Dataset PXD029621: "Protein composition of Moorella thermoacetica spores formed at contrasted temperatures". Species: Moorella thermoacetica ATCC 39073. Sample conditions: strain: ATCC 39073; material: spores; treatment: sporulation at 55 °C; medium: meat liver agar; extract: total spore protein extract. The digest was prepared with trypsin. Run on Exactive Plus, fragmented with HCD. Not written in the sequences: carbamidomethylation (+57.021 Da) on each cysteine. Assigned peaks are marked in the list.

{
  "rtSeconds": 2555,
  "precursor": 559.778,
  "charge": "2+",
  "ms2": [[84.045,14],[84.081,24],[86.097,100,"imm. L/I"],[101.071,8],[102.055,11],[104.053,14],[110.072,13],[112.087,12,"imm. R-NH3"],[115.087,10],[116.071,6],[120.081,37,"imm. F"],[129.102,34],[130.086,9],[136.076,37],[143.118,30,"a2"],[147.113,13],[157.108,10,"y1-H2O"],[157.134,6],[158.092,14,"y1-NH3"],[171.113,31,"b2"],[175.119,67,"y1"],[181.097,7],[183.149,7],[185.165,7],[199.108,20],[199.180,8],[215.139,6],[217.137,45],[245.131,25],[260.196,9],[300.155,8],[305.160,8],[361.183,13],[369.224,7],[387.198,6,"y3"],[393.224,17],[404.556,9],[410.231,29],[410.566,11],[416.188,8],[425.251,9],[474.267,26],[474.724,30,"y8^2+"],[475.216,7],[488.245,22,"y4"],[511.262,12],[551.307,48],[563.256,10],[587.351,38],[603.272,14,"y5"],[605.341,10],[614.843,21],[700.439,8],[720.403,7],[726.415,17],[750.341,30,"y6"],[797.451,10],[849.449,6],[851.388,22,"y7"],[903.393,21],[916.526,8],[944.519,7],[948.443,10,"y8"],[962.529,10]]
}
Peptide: GIPTFDTPDR
Confidence: high, 99%
Modifications: none
Formula: C49H75N13O17
Explained intensity: 38%
Bond coverage: 7 of 9
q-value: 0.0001
Order not fixed by the main ion series: G1-I2, P8-D9
Likely interfering peptide: RLEVVEAFR/2 at m/z 559.82, with 393.224 is y3 | 720.403 is y6 | 726.415 is b6 | 797.451 is b7 | 849.449 is y7 | 944.519 is b8 | 962.529 is y8